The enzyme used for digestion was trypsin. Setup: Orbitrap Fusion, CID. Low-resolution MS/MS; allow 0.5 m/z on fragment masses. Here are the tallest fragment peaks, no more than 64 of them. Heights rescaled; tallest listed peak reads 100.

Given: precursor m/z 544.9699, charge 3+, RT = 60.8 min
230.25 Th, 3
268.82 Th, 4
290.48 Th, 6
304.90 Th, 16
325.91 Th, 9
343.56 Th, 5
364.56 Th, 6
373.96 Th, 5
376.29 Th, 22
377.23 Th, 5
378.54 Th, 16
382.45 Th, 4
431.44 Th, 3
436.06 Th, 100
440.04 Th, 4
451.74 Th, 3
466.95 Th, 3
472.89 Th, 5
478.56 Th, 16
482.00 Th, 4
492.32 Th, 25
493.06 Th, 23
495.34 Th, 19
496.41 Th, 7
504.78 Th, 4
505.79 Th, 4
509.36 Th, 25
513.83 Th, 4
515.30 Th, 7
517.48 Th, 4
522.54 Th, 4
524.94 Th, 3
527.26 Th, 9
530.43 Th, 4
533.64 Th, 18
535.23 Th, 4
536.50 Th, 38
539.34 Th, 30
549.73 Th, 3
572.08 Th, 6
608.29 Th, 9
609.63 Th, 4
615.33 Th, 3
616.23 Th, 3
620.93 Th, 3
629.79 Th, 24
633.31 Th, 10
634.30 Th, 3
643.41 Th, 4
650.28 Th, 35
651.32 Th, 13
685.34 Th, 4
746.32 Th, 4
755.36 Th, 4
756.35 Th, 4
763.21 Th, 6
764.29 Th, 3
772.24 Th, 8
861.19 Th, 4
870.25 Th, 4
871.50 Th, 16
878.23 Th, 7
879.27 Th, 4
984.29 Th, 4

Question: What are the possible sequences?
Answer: [+229.1629]-QHLFDLNC[+57.0215]K[+229.1629] - 99%

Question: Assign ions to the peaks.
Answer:
b3++: 304.90
y3++: 325.91
y1: 376.29
y1 iso1: 377.23
b4++: 378.54
b5++: 436.06
b6++: 492.32
b2: 495.34
b2 iso1: 496.41
y2: 536.50
p-H2O+++: 539.34
b3: 608.29
y3-NH3: 633.31
y3-NH3 iso1: 634.30
y3: 650.28
y3 iso1: 651.32
b4: 755.36

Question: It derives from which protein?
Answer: PHD finger protein 3 (PHF3, Q92576), residues 1111 to 1119.

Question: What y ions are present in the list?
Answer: y1, y2 and y3.

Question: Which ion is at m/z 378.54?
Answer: m/z 378.54 = b4++; the first 4 residues (QHLF), charge 2+.